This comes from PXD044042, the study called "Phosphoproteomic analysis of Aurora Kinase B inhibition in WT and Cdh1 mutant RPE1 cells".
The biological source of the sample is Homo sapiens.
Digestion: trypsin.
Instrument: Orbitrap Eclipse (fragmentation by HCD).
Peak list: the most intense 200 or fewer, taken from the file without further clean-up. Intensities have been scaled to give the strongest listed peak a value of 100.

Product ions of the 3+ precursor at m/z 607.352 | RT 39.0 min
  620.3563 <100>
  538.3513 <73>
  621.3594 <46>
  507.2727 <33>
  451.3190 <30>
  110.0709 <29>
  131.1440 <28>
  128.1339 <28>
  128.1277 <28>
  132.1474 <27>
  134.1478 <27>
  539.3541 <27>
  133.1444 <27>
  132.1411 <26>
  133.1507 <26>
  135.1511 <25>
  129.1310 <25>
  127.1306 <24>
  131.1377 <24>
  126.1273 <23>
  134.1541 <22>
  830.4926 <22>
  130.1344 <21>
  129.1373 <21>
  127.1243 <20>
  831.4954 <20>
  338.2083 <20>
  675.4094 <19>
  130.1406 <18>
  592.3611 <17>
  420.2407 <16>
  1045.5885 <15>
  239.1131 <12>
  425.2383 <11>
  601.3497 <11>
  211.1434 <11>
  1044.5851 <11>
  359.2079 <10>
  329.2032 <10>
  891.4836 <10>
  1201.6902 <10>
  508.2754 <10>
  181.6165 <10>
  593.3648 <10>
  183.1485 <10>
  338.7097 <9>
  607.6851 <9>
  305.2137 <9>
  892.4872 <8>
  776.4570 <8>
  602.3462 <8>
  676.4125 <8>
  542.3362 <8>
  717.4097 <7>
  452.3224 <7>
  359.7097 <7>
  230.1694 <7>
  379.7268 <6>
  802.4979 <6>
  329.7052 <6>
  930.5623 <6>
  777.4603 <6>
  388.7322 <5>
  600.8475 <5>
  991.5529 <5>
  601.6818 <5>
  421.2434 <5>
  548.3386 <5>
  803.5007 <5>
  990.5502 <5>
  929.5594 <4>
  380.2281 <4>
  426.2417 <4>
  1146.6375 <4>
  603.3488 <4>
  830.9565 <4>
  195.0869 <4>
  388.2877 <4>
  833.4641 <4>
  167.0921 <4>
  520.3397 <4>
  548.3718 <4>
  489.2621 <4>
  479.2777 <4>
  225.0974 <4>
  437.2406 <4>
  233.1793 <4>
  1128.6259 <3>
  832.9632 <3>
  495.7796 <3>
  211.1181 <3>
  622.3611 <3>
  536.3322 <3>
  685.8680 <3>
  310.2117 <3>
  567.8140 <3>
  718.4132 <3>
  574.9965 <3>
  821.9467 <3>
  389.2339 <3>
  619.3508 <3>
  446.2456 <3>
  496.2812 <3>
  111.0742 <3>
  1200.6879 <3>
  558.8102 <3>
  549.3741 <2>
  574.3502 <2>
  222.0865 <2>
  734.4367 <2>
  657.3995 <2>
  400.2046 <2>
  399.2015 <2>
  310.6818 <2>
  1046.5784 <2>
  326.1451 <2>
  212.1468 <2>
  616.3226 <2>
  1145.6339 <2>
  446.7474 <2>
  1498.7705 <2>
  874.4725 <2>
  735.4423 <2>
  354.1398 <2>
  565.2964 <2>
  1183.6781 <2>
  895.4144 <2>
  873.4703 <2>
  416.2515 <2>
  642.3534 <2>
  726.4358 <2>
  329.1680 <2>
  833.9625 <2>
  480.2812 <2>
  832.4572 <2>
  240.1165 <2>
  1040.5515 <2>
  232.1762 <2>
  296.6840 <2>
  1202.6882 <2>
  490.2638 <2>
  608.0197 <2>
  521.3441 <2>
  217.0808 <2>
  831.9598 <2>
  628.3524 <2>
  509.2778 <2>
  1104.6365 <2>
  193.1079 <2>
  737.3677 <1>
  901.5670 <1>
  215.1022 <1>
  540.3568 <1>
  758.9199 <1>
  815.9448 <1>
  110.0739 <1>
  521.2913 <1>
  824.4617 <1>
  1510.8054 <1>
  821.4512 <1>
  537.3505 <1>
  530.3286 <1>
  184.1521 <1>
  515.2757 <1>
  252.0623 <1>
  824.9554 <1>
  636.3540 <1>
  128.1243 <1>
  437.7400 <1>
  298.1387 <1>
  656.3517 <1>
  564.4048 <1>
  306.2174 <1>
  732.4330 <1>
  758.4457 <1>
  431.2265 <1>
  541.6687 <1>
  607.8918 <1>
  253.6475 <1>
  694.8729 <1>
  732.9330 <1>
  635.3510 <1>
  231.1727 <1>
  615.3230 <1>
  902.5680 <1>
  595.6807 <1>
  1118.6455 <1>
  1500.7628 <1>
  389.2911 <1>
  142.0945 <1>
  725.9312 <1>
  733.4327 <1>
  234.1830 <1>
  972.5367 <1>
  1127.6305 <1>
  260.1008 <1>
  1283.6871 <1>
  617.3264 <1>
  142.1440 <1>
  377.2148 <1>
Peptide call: (tmtpro)-DSLPLVDTHSK(tmtpro) [confident, 99%]
Modified residues: a TMTpro tag on the N-terminus and a TMTpro tag on K11
Chemical formula: C68[13C]14H136N16[15N]4O25
Theoretical neutral mass: 1819.0337 Da
Explained intensity: 82%
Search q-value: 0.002
Taxon: Homo sapiens
Measured neutral mass: 1819.034 Da
Termini: one end was not made by the enzyme
Stretches of unproven order: none
Fragment ions: y1 at 451.3190 | y2 at 538.3513 | y3 at 675.4094 | y3^2+ at 338.2083 | y4 at 776.4570 | y4^2+ at 388.7322 | y5 at 891.4836 | y5^2+ at 446.2456 | y6 at 990.5502 | y6^2+ at 495.7796 | y8 at 1200.6879 | y8^2+ at 600.8475 | b1 at 420.2407 | b2 at 507.2727 | b3 at 620.3563 | b4 at 717.4097 | b5 at 830.4926 | b6 at 929.5594 | b7 at 1044.5851 | b8 at 1145.6339 | y2-H2O at 520.3397 | y3-H2O at 657.3995 | y3-H2O^2+ at 329.2032 | y4-H2O at 758.4457 | y4-H2O^2+ at 379.7268 | y5-H2O at 873.4703 | y5-H2O^2+ at 437.2406 | y6-H2O at 972.5367 | b2-H2O at 489.2621 | b8-H2O at 1127.6305 | a2 at 479.2777 | a3 at 592.3611 | a5 at 802.4979 | a6 at 901.5670 | precursor-H2O^3+ at 601.3497 | int(LP-CO) at 183.1485 | int(TH-CO) at 211.1181 | int(LP) at 211.1434 | int(VD) at 215.1022 | int(DT) at 217.0808 | int(HS) at 225.0974 | int(TH) at 239.1131 | int(PLV) at 310.2117 | int(THS) at 326.1451 | int(DTH) at 354.1398 | int(PLVD) at 425.2383 | imm H at 110.0709 | cleaved tag at 305.2137 | reporter ion at 126.1273 | reporter ion at 127.1243 | reporter ion at 127.1306 | reporter ion at 128.1243 | reporter ion at 128.1277 | reporter ion at 128.1339 | reporter ion at 129.1310 | reporter ion at 129.1373 | reporter ion at 130.1344 | reporter ion at 130.1406 | reporter ion at 131.1377 | reporter ion at 131.1440 | reporter ion at 132.1411 | reporter ion at 132.1474 | reporter ion at 133.1444 | reporter ion at 133.1507 | reporter ion at 134.1478 | reporter ion at 134.1541 | reporter ion at 135.1511 | imm H iso1 at 111.0742 | int(LP-CO) iso1 at 184.1521 | int(LP) iso1 at 212.1468 | int(TH) iso1 at 240.1165 | cleaved tag iso1 at 306.2174 | y3-H2O^2+ iso1 at 329.7052 | y3^2+ iso1 at 338.7097 | y4-H2O^2+ iso1 at 380.2281 | y4^2+ iso1 at 389.2339 | b1 iso1 at 421.2434 | int(PLVD) iso1 at 426.2417 | y5-H2O^2+ iso1 at 437.7400 | y5^2+ iso1 at 446.7474 | y1 iso1 at 452.3224 | a2 iso1 at 480.2812 | b2-H2O iso1 at 490.2638 | y6^2+ iso1 at 496.2812 | b2 iso1 at 508.2754 | b2 iso2 at 509.2778 | y2-H2O iso1 at 521.3441 | y2 iso1 at 539.3541 | y2 iso2 at 540.3568 | a3 iso1 at 593.3648 | precursor-H2O^3+ iso1 at 601.6818 | b3 iso1 at 621.3594 | b3 iso2 at 622.3611 | y3 iso1 at 676.4125 | b4 iso1 at 718.4132 | y4 iso1 at 777.4603 | a5 iso1 at 803.5007 | b5 iso1 at 831.4954 | y5-H2O iso1 at 874.4725 | y5 iso1 at 892.4872 | a6 iso1 at 902.5680 | y6 iso1 at 991.5529